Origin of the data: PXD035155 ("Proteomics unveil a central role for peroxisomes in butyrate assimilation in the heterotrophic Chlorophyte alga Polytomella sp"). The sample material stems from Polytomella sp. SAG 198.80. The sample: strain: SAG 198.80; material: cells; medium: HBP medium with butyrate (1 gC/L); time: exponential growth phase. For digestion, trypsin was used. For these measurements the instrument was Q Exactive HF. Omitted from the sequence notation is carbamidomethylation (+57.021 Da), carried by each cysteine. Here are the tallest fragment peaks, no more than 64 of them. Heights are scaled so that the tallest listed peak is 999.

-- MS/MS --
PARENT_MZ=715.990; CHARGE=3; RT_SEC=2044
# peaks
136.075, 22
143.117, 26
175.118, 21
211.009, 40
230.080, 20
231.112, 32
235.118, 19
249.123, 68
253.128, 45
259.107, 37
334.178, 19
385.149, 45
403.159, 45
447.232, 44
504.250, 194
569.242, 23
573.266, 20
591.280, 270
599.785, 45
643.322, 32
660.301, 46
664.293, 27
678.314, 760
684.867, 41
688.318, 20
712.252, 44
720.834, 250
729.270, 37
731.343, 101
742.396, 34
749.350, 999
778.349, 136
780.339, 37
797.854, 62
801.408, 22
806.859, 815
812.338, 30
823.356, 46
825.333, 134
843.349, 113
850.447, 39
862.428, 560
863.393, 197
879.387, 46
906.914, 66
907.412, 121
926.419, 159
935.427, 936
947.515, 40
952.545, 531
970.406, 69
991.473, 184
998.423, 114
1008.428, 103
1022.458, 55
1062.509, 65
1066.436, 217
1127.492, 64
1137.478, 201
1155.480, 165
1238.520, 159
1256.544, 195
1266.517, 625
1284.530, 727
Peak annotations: 175.12: y(1) | 447.23: y(4) | 504.25: y(5) | 678.31: y(7) | 749.35: y(8) | 862.43: y(9) | 991.47: y(10) | 1062.51: y(11) | 664.29: y(13)^2 | 720.83: y(14)^2 | 778.35: y(15)^2 | 806.86: y(16)^2 | 863.39: y(17)^2 | 906.91: y(18)^2 | 935.43: y(19)^2 | 591.28: b(6) | 970.41: b(9) | 1155.48: b(11) | 1284.53: b(12) | 660.30: y(7)-H2O | 731.34: y(8)-H2O | 797.85: y(16)-H2O^2 | 926.42: y(19)-H2O^2 | 259.11: b(2)-H2O | 403.16: b(4)-H2O | 573.27: b(6)-H2O | 1066.44: b(10)-H2O | 1137.48: b(11)-H2O | 1266.52: b(12)-H2O | 249.12: a(2) | 1127.49: a(11) | 907.41: y(18)^2 M+1
Peptide candidates:
* EFGSIGDIENAEIASSGGQSR + a sodium ion in place of a proton (+21.982 Da) (site open) | 90%
From protein: RRM domain-containing protein (PPAR00522_LOCUS3053, A0A7S0YB34)
Location: 128-148